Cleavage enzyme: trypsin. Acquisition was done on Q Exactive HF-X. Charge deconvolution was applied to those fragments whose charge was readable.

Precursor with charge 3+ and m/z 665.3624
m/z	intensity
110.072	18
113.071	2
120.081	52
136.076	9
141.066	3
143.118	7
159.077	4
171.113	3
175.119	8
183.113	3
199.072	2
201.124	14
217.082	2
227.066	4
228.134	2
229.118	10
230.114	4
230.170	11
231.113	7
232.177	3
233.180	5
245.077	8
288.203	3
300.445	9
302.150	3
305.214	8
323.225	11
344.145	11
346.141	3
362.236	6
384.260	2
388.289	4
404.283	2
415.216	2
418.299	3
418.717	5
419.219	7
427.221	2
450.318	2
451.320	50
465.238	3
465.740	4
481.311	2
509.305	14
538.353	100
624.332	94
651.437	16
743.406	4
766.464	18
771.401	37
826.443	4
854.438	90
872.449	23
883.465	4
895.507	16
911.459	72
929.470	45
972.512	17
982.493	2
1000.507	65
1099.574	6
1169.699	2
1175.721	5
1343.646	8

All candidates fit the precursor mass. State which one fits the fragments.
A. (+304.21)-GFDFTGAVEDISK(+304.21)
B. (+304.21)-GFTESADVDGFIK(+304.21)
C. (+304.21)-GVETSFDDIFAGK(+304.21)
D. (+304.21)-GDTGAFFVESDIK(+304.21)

Selected: A, (+304.21)-GFDFTGAVEDISK(+304.21). How many b and y ions match? 14 for A, 4 for B, 2 for C and 6 for D.

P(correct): 0.99
Peak labels:
m/z 451.320: y1
m/z 538.353: y2
m/z 651.437: y3
m/z 766.464: y4
m/z 895.507: y5
m/z 362.236: b1
m/z 509.305: b2
m/z 624.332: b3
m/z 771.401: b4
m/z 872.449: b5
m/z 929.470: b6
m/z 1000.507: b7
m/z 1099.574: b8
m/z 1343.646: b10
m/z 854.438: b5-H2O
m/z 911.459: b6-H2O
m/z 982.493: b7-H2O
m/z 481.311: a2
m/z 743.406: a4
m/z 972.512: a7
m/z 141.066: internal TG-H2O
m/z 143.118: internal AV-CO
m/z 159.077: internal TG
m/z 171.113: internal AV
m/z 183.113: internal IS-H2O
m/z 201.124: internal IS
m/z 217.082: internal ED-CO
m/z 227.066: internal ED-H2O
m/z 228.134: internal GAV
m/z 229.118: internal VE
m/z 230.114: internal TGA
m/z 245.077: internal ED
m/z 344.145: internal VED
m/z 120.081: Imm-F
m/z 305.214: tag ion